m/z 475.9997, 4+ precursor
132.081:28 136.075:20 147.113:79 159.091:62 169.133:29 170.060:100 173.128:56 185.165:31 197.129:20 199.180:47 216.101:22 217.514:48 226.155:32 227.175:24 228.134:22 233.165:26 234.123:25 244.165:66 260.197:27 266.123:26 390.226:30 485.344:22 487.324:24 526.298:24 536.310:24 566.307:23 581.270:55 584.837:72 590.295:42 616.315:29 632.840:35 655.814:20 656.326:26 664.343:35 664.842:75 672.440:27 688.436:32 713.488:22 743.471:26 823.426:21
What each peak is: 147.113 (y1 +K); 260.197 (y2 +L); 487.324 (y5 +GVA); 244.165 (y5²⁺); 672.440 (y7 +GK); 743.471 (y8 +A); 536.310 (y11²⁺ +AEQ); 584.837 (y12²⁺ +P); 390.226 (y12³⁺); 228.134 (int(GVA)); 159.091 (immonium W)
Interpretation: WESSKDPAEQAGKGVALK, strong, 90%
Modifications: none
Molecular formula: C83H133N23O28
Precursor error: +0.3 ppm
Matched intensity: 32%
Bond coverage: 7 of 17
Taxon: Mus musculus
Residues the ladder does not order: W1-D6, A8-Q10, G12-K13, G14-A16

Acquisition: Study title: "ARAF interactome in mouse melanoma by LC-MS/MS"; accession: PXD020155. The sample was sourced from Mus musculus. Sample details: strain: NRAS-mutated mouse melanoma cells; material: cultured melanoma cells; medium: HAM F-12 with 10% fetal bovine serum; extract: anti-ARAF immunoprecipitation, on-bead tryptic digest. Enzyme used for proteolysis: trypsin. The spectra come from Q Exactive HF-X, and fragmentation was by HCD.